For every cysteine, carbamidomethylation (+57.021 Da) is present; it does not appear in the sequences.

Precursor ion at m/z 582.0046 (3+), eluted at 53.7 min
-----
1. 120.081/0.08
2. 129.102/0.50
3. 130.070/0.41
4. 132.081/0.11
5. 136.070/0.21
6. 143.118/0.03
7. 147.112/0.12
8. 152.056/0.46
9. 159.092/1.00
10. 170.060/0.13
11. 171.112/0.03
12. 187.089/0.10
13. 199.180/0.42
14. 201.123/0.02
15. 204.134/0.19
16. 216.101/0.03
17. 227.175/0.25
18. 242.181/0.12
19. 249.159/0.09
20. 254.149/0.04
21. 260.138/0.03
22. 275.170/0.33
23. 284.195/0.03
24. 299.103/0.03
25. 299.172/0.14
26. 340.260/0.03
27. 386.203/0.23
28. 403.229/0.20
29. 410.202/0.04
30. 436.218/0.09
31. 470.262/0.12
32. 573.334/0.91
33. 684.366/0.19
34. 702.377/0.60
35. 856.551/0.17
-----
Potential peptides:
* ILIKLSSTWEGIQAGK - 99%
Mods: none | Molecular formula: C80H134N20O23 | Calculated monoisotopic mass: 1742.9931 Da | Mass error: -0.6 ppm | Share of listed intensity explained: 73% | Bonds covered: 9 of 15 | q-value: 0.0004 | Neutral mass: 1742.992 Da
Marked peaks: 147.112 y1 | 204.134 y2 | 275.170 y3 | 403.229 y4 | 573.334 y6 | 702.377 y7 | 227.175 b2 | 340.260 b3 | 856.551 b8 | 129.102 y1-H2O | 386.203 y4-NH3 | 684.366 y7-H2O | 436.218 y8-NH3(2+) | 199.180 a2 | 143.118 internal-GI-CO | 171.112 internal-GI | 201.123 internal-LS | 299.172 internal-GIQ | 159.092 imm W

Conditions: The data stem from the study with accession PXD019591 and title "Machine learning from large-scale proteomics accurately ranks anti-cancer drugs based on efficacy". Source organism: Homo sapiens. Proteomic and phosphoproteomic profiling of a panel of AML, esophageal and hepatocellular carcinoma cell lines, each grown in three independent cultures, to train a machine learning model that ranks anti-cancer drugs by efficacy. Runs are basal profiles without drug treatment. Recorded for this sample: material: cancer cell line. The enzyme used for digestion was trypsin. Tandem mass spectra were obtained on Q Exactive Plus.